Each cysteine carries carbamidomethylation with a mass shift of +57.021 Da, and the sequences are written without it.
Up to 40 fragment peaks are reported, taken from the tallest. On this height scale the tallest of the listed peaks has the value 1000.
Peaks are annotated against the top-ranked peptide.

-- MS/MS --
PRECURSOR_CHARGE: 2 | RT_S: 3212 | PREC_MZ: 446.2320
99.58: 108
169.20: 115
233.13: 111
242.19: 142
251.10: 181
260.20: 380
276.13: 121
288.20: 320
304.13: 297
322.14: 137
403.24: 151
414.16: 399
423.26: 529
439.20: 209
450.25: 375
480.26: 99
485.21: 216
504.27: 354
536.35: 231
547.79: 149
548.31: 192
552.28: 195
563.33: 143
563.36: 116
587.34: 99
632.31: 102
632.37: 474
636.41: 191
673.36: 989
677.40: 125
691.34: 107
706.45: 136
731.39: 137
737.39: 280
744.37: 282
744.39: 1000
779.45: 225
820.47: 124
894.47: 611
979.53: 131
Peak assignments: y2+ at 260.20; int. ASY-H2O at 304.13; int. ASY at 322.14; y3+ at 423.26; int. ASYY at 485.21; y5+ at 673.36; y6+ at 744.39
ID: FASYYLK, 0.90
Modifications: none
Formula: C45H62N8O11
Matched intensity: 35%
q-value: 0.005
Organism: Schizosaccharomyces pombe
Stretches of unproven order: S3-Y4, L6-K7

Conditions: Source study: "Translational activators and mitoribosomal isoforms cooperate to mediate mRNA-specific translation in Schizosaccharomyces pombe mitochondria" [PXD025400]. Source species: Schizosaccharomyces pombe 927. The sample: material: mitochondria; extract: anti-cMyc immunoprecipitate. The peptides result from digestion with trypsin. Mass spectrometer used: timsTOF Pro.